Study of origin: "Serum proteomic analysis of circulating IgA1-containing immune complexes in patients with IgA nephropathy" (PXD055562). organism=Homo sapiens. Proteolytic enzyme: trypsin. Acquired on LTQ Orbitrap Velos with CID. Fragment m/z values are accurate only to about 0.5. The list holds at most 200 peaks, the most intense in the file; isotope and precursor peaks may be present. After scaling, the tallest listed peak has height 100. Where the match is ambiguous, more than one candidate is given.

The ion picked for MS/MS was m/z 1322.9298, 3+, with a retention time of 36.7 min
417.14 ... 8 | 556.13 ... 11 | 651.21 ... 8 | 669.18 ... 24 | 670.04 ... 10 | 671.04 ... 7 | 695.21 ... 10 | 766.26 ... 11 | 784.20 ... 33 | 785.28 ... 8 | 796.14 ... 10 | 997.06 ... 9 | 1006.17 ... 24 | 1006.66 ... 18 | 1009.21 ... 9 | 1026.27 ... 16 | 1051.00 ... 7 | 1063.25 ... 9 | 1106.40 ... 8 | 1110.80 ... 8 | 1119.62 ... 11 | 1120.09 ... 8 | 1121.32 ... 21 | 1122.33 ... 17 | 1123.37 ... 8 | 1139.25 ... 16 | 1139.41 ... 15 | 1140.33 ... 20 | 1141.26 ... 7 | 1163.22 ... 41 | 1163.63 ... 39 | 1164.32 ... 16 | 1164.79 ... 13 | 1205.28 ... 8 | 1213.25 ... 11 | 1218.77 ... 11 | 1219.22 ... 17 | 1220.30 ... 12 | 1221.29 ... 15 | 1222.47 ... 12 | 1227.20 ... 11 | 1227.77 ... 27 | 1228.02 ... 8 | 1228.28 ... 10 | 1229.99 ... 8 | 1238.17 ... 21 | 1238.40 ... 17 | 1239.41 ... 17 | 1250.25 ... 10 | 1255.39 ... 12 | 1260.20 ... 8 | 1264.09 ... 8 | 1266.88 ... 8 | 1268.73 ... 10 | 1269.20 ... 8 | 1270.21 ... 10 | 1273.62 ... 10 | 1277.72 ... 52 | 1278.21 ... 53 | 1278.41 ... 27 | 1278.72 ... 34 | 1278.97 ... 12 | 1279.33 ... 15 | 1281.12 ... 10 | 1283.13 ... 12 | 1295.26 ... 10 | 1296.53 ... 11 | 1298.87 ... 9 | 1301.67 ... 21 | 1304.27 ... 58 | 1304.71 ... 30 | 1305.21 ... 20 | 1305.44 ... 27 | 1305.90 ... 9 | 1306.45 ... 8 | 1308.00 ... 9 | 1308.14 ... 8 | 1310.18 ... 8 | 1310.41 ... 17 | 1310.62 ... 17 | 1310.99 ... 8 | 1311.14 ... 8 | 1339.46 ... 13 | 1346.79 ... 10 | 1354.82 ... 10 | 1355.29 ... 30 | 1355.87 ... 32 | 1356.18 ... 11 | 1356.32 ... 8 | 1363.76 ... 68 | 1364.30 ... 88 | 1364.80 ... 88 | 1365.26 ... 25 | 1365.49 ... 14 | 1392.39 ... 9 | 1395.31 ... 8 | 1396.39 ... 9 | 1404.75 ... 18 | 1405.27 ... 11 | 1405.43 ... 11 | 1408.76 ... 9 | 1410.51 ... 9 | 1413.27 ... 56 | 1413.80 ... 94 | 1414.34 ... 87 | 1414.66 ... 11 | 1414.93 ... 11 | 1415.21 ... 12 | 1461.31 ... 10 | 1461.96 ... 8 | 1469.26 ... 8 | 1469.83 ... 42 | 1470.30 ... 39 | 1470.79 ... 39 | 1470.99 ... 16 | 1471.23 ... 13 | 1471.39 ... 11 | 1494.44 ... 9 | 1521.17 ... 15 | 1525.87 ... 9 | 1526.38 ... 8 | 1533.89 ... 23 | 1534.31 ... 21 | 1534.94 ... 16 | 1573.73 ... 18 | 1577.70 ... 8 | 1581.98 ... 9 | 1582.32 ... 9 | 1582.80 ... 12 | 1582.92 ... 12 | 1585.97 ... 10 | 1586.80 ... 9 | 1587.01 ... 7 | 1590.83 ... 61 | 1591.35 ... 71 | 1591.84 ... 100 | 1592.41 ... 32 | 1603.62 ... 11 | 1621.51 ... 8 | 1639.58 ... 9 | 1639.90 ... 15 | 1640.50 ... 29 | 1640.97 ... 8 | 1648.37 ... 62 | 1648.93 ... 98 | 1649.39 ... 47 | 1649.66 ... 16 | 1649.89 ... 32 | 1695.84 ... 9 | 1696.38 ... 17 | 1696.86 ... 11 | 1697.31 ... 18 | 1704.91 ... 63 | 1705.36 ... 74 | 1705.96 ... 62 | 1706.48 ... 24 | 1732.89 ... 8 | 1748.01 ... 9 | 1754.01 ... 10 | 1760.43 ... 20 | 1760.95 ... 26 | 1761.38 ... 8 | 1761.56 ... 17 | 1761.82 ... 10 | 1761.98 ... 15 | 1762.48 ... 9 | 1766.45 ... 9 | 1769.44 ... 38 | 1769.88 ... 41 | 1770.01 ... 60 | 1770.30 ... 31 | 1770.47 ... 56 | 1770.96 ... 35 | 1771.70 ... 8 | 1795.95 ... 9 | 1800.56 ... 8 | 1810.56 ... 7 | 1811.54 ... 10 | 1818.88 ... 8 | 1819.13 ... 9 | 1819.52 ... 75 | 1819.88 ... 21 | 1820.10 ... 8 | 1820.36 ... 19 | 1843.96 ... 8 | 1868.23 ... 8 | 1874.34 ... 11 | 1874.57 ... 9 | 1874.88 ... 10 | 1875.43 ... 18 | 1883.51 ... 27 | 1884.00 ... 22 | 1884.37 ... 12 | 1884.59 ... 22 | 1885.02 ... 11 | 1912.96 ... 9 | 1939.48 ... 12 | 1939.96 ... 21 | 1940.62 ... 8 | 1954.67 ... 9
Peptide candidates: {"PTEVELDNQIVTATQSNICDEDSATETCYTYDRNK": "90%"}
Mods: none | Chemical formula: C163H256N44O67S2 | Precursor error: +6.5 ppm | Bonds covered: 7 of 34 | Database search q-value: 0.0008 | Protein match: Immunoglobulin J chain (JCHAIN, P01591) | Protein positions: 96-130 | Protein's organism: Homo sapiens | Termini: one end was not made by the enzyme
Annotation:
y3 417.14
b5 556.13
y5 695.21
b7 784.20
b7 isotope 785.28
b10 1139.41
y9 1163.22
y27-H2O²⁺ 1526.38
b15 1639.90
y29²⁺ or y14-NH3 1649.66